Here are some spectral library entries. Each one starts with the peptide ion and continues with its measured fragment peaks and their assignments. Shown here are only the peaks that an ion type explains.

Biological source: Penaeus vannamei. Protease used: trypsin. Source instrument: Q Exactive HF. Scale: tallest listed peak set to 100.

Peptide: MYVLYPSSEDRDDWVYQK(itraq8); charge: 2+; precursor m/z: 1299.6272
136.0758 ... 15 <imm(Y)>, 213.1597 ... 5 <VL internal>, 263.1388 ... 7 <YV internal>, 267.1160 ... 49 <a2+>
295.1110 ... 95 <b2+>, 376.2224 ... 15 <YVL internal>, 394.1794 ... 100 <b3+>, 451.3128 ... 40 <y1+>
479.2696 ... 8 <a4+>, 507.2648 ... 15 <b4+>, 562.3458 ... 9 <y2-NH3+>, 579.3722 ... 10 <y2+>
742.4355 ... 20 <y3+>, 964.9654 ... 12 <y13++>, 1027.5831 ... 15 <y5+>, 1046.4983 ... 6 <y14++>
1413.7424 ... 7 <y8+>, 1456.6475 ... 6 <b12+>, 1571.6710 ... 17 <b13+>, 1928.9351 ... 21 <y13+>
P(correct): 99%

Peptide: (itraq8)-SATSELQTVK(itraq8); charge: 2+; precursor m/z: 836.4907
305.2084 ... 37 <whole tag>, 392.2422 ... 33 <b1+>, 451.3148 ... 100 <y1+>, 463.2789 ... 20 <b2+>
550.3825 ... 19 <y2+>, 564.3245 ... 17 <b3+>, 780.4006 ... 42 <b5+>, 827.4799 ... 24 <precursor-H2O++>
893.4780 ... 26 <b6+>, 1021.5466 ... 33 <b7+>, 1104.5804 ... 18 <b8-H2O+>, 1122.5912 ... 14 <b8+>
1203.6381 ... 13 <b9-H2O+>, 1221.6511 ... 15 <b9+>
P(correct): 99%